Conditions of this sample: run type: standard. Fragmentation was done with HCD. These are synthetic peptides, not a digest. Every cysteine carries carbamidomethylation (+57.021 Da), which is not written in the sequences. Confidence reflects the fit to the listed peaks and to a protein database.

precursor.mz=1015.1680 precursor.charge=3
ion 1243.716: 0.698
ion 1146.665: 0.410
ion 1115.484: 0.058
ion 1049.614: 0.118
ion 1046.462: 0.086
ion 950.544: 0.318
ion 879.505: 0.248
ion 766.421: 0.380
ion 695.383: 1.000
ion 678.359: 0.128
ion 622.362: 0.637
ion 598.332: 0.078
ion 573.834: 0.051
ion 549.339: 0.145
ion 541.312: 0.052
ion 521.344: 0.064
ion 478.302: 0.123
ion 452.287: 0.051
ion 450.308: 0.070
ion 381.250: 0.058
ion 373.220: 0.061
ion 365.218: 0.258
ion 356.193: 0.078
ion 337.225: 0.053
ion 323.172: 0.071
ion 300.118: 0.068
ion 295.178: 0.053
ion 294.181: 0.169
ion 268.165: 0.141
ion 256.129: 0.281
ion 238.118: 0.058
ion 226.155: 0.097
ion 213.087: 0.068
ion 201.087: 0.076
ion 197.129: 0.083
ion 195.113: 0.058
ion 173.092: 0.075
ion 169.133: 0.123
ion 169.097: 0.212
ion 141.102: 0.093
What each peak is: 373.220 y3, 541.312 y5, 598.332 y6, 695.383 y7, 766.421 y8, 879.505 y9, 950.544 y10, 1049.614 y11, 1146.665 y12, 573.834 y12²⁺, 1243.716 y13, 622.362 y13²⁺, 201.087 b2, 356.193 y3-NH3, 678.359 y7-NH3, 173.092 a2, 141.102 int PA-CO, 169.097 int PA, 169.133 int PV-CO, 195.113 int PP, 197.129 int PV, 213.087 int PD, 226.155 int PK, 238.118 int PAS-H2O, 256.129 int PAS, 268.165 int PVA, 294.181 int PPV, 300.118 int SPD, 323.172 int APGP, 365.218 int PPVA, 381.250 int PVAL, 452.287 int PVALA, 478.302 int PPVAL, 549.339 int PPVALA
ID: AEPASPDSPKGSSETETEPPVALAPGPAPTR, 90%
Modified residues: none
Chemical formula: C130H207N35O49
Matched intensity: 94%